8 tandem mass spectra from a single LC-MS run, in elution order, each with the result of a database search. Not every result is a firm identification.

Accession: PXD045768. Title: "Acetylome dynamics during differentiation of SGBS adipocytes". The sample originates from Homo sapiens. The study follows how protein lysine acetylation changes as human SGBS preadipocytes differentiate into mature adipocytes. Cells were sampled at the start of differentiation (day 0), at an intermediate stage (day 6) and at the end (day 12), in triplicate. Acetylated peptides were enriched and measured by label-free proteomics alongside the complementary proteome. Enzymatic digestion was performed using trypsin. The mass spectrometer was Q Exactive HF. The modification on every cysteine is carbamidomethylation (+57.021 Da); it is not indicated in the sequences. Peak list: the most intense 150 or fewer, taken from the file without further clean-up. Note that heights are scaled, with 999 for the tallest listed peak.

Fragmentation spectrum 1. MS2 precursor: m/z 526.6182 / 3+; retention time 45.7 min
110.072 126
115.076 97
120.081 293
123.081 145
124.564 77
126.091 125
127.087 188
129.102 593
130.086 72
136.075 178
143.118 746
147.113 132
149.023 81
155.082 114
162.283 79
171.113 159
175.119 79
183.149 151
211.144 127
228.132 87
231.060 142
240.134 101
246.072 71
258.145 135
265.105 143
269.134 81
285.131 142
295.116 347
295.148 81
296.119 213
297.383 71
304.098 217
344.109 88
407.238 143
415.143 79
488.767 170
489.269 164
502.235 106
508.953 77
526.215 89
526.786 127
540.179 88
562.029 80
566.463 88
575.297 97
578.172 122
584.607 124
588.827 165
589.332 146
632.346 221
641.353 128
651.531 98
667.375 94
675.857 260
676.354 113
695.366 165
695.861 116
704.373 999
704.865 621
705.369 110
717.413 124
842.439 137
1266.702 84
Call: GLGSSSLYGLGASRPR
Assignment confidence: high, 90%
Alternative assignments: none
Elemental formula: C67H112N22O22 | Precursor mass error: +0.4 ppm | Protein match: Keratin, type II cytoskeletal 7 (KRT7, P08729) | Protein positions: 33-48
Explained peaks: 704.373 is y(14)++, 143.118 is a(2), 675.857 is y(13)++, 632.346 is y(12)++, 136.075 is imm Y, 488.767 is y(9)++, 588.827 is y(11)++, 695.366 is y(14)-H2O++, 489.269 is y(9)++ M+1, 171.113 is b(2), 589.332 is y(11)++ M+1, 407.238 is y(8)++, 258.145 is int LGS, 695.861 is y(14)-H2O++ M+1, 676.354 is y(13)++ M+1, 240.134 is int LGS-H2O, 228.132 is b(3), 175.119 is y(1)

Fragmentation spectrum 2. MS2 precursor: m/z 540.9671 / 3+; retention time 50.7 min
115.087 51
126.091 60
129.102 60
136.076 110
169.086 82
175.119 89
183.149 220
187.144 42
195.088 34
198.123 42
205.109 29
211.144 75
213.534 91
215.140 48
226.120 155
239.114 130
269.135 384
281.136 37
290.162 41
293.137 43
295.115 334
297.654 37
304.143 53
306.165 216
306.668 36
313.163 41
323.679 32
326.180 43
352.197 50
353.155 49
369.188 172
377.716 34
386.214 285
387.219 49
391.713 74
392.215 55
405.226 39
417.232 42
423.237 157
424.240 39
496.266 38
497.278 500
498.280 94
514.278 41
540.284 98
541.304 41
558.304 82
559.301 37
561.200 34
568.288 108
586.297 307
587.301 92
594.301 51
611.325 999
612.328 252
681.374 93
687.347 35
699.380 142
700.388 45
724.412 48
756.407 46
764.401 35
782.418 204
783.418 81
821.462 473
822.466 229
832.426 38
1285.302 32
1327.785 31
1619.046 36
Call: HTIAYLTPLPQPNR
Assignment confidence: very high, 99%
Alternative assignments: none
Elemental formula: C74H117N21O20 | Precursor mass error: +0.7 ppm | Protein match: Microsomal glutathione S-transferase 1 (MGST1, P10620) | Protein positions: 117-130
Explained peaks: 611.325 is y(5), 821.462 is y(7), 586.297 is b(5), 386.214 is y(3), 612.328 is y(5) M+1, 822.466 is y(7) M+1, 183.149 is int PL-CO, 306.165 is y(5)++, 782.418 is b(7)-H2O, 369.188 is y(3)-NH3, 423.237 is b(4), 226.120 is int PQ, 699.380 is b(6), 239.114 is b(2), 136.076 is imm Y, 568.288 is b(5)-H2O, 681.374 is b(6)-H2O, 587.301 is b(5) M+1, 175.119 is y(1), 558.304 is a(5), 783.418 is b(7)-H2O M+1, 211.144 is int PL, 391.713 is b(7)-H2O++, 392.215 is b(7)-H2O++ M+1, 594.301 is y(5)-NH3, 352.197 is b(3), 387.219 is y(3) M+1, 215.140 is int TI, 724.412 is y(6), 700.388 is b(6) M+1, 187.144 is int TI-CO, 198.123 is int PQ-CO, 514.278 is y(4), 405.226 is b(4)-H2O, 424.240 is b(4) M+1, 496.266 is y(4)-H2O, 297.654 is y(5)-NH3++, 306.668 is y(5)++ M+1

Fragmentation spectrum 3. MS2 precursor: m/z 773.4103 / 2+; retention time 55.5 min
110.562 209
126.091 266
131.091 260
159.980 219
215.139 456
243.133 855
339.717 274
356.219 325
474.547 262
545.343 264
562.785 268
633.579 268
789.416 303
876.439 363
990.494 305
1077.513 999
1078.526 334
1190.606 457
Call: ELILSNSEDK[Acetyl]SIR
Assignment confidence: very high, 99%
Alternative assignments: none
Elemental formula: C65H112N18O25 | Precursor mass error: +0.9 ppm | Protein match: Coatomer subunit alpha (COPA, P53621) | Protein positions: 262-274
Explained peaks: 1077.513 is y(9), 243.133 is b(2), 1190.606 is y(10), 215.139 is a(2), 876.439 is y(7), 1078.526 is y(9) M+1, 356.219 is b(3), 990.494 is y(8), 789.416 is y(6), 126.091 is imm K(ac)-NH3, 545.343 is y(4)

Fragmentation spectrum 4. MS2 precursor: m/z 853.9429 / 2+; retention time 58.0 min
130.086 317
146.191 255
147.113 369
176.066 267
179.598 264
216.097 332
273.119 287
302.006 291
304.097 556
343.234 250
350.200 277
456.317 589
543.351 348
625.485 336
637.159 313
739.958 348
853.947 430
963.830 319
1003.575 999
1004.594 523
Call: SQGATQMPLYSSPIVK
Assignment confidence: high, 90%
Alternative assignments: none
Elemental formula: C75H123N19O24S | Precursor mass error: +0.2 ppm | Protein match: Hormone-sensitive lipase (LIPE, Q05469) | Protein positions: 951-966
Explained peaks: 1003.575 is y(9), 456.317 is y(4), 853.947 is parent++, 147.113 is y(1), 543.351 is y(5), 216.097 is b(2), 130.086 is y(1)-NH3, 273.119 is b(3)

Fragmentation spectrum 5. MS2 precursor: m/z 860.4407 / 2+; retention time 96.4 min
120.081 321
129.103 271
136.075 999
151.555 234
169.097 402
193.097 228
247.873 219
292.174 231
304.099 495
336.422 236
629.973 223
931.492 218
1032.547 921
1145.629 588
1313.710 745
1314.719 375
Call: EGGYPALTEVMNK[Acetyl]LR
Assignment confidence: high, 90%
Alternative assignments: none
Elemental formula: C75H122N20O24S | Precursor mass error: +0.4 ppm | Protein match: Protein NipSnap homolog 2 (NIPSNAP2, O75323) | Protein positions: 131-145
Explained peaks: 136.075 is imm Y, 1032.547 is y(8), 1313.710 is y(11), 1145.629 is y(9), 169.097 is int PA, 1314.719 is y(11) M+1, 931.492 is y(7)

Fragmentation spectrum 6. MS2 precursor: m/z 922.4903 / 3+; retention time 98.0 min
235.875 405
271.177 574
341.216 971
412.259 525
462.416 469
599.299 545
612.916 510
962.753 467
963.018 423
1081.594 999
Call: AGGILQEDISEACLILGVK[Acetyl]RPPEEK selected as M+1
Assignment confidence: low, 55%
Alternative assignments: other (low, 45%)
Explained peaks: 1081.594 is y(9), 341.216 is int GGIL, 599.299 is y(5), 412.259 is b(5)

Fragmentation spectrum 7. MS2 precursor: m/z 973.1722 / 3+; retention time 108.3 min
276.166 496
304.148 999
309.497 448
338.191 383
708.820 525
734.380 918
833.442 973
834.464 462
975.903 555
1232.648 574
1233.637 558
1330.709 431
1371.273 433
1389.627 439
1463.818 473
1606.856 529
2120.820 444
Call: LGGTIDDCELVEGLVLTQK[Acetyl]VSNSGITR selected as M+1
Assignment confidence: low, 60%
Alternative assignments: other (low, 40%)
Explained peaks: 833.442 is y(8), 734.380 is y(7), 1232.648 is y(11), 276.166 is y(2)

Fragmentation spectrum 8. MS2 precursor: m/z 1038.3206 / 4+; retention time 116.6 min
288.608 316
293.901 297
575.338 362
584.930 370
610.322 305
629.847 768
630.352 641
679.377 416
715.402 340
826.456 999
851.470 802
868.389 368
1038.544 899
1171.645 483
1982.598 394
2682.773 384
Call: YLPGHK[Acetyl]LPPNVVAVPDVVQAAEDADILIFVVPHQFIGK selected as M+2
Assignment confidence: low, 60%
Alternative assignments: other (low, 40%)
Explained peaks: 826.456 is y(7), 851.470 is b(7), 629.847 is b(11)++, 630.352 is b(11)++ M+1, 1171.645 is y(10), 679.377 is b(12)++